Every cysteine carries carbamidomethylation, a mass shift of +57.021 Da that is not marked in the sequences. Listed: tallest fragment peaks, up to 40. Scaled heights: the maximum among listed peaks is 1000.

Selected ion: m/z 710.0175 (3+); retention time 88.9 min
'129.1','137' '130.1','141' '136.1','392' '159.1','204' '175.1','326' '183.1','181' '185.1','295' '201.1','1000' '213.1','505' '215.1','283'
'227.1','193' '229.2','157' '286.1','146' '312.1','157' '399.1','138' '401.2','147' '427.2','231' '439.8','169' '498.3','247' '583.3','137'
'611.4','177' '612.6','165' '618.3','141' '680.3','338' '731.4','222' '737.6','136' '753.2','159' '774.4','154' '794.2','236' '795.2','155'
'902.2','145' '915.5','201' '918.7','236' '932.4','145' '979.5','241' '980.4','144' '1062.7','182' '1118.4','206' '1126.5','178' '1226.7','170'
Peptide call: DIPDVDALYFTM(ox)LNSNKR
Match confidence: confident
Monoisotopic mass: 2127.0307 Da | Precursor error: +0.0 ppm | Intensity explained: 38% | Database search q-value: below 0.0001 | Protein match: Formyl-CoA:oxalate CoA-transferase (frc, I7G1A9) | Protein positions: 76-93 | Taxon: Mycolicibacterium smegmatis | Residues whose order the peaks leave open: D1-I2, D4-D6, A7-Y9, N14-K17
Marked peaks:
| m/z | ion |
|---|---|
| 175.1 | y1 |
| 618.3 | y5 |
| 731.4 | y6 |
| 439.8 | y7++ |
| 979.5 | y8 |
| 1126.5 | y9 |
| 737.6 | y12++ |
| 902.2 | y15++ |
| 229.2 | b2 |
| 286.1 | y2-NH3 |
| 201.1 | a2 |
| 136.1 | imm. Y |
| 980.4 | y8 isotope |

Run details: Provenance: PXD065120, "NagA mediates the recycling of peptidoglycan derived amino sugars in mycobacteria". The biological material was derived from Mycolicibacterium smegmatis. The sample: material: whole cells; medium: Middlebrook 7H9; time: mid-exponential phase (OD600 0.8); genotype: nagA deletion mutant. The peptides result from digestion with trypsin. For these measurements the instrument was Orbitrap Fusion. Fragments were measured at unit resolution, so match them within 0.5 m/z.